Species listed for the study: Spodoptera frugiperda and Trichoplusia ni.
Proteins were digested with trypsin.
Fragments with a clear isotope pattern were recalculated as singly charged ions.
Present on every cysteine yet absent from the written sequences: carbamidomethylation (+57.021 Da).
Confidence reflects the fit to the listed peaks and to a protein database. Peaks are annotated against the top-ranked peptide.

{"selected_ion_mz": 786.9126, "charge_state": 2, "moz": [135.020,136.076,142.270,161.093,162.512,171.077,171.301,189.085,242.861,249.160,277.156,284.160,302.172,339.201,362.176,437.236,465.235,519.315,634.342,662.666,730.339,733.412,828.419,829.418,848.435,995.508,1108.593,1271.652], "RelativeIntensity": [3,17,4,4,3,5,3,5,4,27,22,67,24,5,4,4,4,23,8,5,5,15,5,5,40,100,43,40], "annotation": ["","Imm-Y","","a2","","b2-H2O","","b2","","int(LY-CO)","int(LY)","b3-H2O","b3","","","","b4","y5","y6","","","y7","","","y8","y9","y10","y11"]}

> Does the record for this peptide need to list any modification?
Negative.

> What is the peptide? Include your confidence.
STLYLFDVDGTLTK (99%)

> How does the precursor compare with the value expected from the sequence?
Calculation gives m/z 786.9114, hence an error of +1.5 ppm.